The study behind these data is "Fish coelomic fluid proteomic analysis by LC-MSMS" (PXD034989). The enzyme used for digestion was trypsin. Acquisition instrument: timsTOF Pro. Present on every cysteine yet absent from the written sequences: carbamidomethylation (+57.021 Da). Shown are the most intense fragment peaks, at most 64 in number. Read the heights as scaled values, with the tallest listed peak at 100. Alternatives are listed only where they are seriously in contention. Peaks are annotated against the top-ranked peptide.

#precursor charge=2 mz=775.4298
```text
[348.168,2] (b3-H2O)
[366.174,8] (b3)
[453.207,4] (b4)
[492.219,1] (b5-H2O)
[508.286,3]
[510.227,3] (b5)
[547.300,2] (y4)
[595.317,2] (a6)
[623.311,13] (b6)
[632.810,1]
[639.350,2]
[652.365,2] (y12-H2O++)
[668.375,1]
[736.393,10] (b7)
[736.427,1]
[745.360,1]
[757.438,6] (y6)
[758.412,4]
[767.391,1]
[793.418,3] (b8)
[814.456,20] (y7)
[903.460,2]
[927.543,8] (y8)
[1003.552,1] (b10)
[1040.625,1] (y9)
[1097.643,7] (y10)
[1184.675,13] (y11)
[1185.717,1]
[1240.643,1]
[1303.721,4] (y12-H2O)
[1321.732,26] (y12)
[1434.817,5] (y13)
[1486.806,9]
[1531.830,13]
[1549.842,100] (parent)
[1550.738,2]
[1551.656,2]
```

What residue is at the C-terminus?
Arginine, i.e. R.

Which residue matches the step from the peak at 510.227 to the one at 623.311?
The peaks are 113.084 apart, matching leucine or isoleucine (L/I) with residue mass 113.084.

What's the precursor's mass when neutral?
That works out to 1548.845 Da: (m/z − 1.00728) × 2.

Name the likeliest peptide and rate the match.
DIHSGLIGPLLVCR (prob. 99%)

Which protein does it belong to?
ferroxidase (A0A8C9YLB9, Sander lucioperca), residues 1386 to 1399 (shared; other genes: 6).

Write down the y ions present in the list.
y4, y6, y7, y8, y9, y10, y11, y12 and y13.

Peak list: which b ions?
b3, b4, b5, b6, b7, b8 and b10.

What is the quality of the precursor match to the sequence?
That is an error of +0.3 ppm, since the calculated m/z is 775.4296.